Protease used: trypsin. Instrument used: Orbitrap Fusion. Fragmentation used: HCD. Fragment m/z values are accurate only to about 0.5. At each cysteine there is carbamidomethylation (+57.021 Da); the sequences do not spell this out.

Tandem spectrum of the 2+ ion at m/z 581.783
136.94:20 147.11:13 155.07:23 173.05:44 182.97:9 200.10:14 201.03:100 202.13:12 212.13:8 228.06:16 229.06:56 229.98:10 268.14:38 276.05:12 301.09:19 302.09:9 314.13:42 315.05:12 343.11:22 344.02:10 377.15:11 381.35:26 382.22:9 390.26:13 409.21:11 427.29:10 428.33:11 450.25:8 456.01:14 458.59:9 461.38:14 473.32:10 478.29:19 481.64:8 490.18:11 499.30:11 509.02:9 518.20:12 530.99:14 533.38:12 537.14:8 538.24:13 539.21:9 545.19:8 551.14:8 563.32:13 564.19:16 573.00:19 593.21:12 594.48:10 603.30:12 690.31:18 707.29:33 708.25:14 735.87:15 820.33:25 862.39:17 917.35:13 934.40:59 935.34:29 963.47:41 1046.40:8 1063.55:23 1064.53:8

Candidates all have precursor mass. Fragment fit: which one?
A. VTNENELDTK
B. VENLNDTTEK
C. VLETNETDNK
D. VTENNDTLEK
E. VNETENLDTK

The peptide is VENLNDTTEK (B). b and y ions matched: 5 for A, 12 for B, 2 for C, 6 for D and 5 for E.

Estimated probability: 99%
Peak identities: y1+ (147.11), a2+ (201.03), b2+ (229.06), y2+ (276.05), b3+ (343.11), y3+ (377.15), y4+ (478.29), precursor-H2O++ (573.00), y5+ (593.21), y6+ (707.29), y6+ 13C (708.25), y7+ (820.33), y8-NH3+ (917.35), y8+ (934.40), y8+ 13C (935.34), y9-NH3+ (1046.40), y9+ (1063.55), y9+ 13C (1064.53)